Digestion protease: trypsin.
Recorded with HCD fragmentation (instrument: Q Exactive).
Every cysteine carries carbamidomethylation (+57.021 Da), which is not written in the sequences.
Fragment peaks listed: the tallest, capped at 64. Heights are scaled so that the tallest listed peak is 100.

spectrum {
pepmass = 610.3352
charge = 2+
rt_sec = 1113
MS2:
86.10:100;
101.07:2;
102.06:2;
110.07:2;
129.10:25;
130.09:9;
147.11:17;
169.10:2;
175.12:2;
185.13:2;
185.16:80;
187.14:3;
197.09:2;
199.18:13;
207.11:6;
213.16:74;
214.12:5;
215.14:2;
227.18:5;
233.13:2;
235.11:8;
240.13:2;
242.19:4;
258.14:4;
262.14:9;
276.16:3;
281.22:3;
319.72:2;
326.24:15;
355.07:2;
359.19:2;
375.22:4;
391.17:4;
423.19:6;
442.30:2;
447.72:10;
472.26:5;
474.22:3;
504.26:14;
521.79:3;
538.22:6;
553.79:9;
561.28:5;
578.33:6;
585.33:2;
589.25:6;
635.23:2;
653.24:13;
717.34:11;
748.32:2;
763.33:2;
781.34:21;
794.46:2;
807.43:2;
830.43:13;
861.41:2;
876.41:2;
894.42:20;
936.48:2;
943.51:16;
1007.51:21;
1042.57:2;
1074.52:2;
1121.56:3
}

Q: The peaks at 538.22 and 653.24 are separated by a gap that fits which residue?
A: The separation is 115.02, consistent with aspartate (D) at residue mass 115.03.

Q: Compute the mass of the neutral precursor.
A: M = (m/z − 1.00728) × 2 = 1218.656 Da.

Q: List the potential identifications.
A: IVILKDDM[Oxidation]EK
Estimated confidence: 99%

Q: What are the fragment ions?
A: 86.10 imm. L/I; 102.06 imm. E; 129.10 y1-18; 130.09 y1-17; 147.11 y1; 185.16 a2; 199.18 int(IL-28); 213.16 b2; 227.18 int(IL); 242.19 int(LK); 258.14 y2-18; 276.16 y2; 326.24 b3; 359.19 y3-64; 391.17 y6^2; 423.19 y3; 447.72 y7^2; 472.26 y8-64^2; 474.22 y4-64; 504.26 y8^2; 521.79 y9-64^2; 538.22 y4; 553.79 y9^2; 578.33 p-64^2; 589.25 y5-64; 635.23 y5-18; 653.24 y5; 717.34 y6-64; 763.33 y6-18; 781.34 y6; 830.43 y7-64; 876.41 y7-18; 894.42 y7; 943.51 y8-64; 1007.51 y8; 1042.57 y9-64

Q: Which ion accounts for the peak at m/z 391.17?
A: m/z 391.17 is identified as y6^2, representing the last 6 residues (KDDMEK), charge 2+.